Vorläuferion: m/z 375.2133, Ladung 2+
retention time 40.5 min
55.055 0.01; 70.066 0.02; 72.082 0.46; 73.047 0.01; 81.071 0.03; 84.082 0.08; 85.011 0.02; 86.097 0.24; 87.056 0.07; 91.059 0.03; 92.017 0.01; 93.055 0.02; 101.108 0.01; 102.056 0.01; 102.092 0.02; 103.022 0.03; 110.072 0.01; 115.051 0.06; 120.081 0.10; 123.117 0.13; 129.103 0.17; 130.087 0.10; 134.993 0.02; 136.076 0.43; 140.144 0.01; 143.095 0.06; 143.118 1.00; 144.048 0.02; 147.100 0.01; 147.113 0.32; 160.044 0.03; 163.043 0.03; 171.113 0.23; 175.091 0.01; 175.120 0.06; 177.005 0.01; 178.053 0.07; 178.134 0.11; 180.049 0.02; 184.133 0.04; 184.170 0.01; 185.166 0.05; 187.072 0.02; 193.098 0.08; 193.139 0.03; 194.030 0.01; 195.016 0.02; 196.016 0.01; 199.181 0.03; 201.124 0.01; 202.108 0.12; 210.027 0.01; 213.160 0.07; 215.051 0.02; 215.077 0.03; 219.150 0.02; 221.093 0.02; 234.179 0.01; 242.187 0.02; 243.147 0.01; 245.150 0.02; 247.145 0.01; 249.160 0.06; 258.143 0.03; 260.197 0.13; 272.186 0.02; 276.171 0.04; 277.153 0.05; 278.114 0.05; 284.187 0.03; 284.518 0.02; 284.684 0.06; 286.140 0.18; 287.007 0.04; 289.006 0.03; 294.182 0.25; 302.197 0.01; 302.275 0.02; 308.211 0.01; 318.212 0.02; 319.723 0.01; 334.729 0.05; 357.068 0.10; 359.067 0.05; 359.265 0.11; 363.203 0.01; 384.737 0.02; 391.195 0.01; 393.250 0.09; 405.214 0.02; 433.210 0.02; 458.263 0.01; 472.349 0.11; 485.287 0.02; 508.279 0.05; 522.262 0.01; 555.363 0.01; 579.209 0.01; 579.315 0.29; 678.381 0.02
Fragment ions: {"147.113": "y1 +K", "294.182": "y2 +F", "393.250": "y3 +V", "508.279": "y4 +D", "579.315": "y5 +A", "678.381": "y6 +V", "171.113": "b2 +AV", "129.103": "y1-H2O", "130.087": "y1-NH3", "276.171": "y2-H2O", "277.153": "y2-NH3", "143.118": "a2", "187.072": "internal AD", "219.150": "internal VF-CO", "247.145": "internal VF", "286.140": "internal VAD", "433.210": "internal ADVF", "72.082": "imm(V)", "84.082": "imm(K-NH3)", "101.108": "imm(K)", "120.081": "imm(F)"}
Ranked matches:
  AVADVFK | 99%
PTMs: none; Intensity explained: 51%; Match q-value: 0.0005; From protein: 38 kDa ribosome-associated protein (38, D8LDG3); Species: Ectocarpus siliculosus

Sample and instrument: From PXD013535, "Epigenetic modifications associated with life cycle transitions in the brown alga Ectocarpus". The sample comes from Ectocarpus siliculosus. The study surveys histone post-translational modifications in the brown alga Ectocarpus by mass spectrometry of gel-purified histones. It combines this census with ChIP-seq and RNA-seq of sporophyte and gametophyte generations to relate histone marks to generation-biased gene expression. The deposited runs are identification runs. Recorded for this sample: strain: Ec32; material: histones from isolated nuclei; extract: acid-extracted histones, SDS-PAGE gel band, protease digest. For digestion, trypsin was used. MS2 spectra: HCD, acquired on Q Exactive HF-X.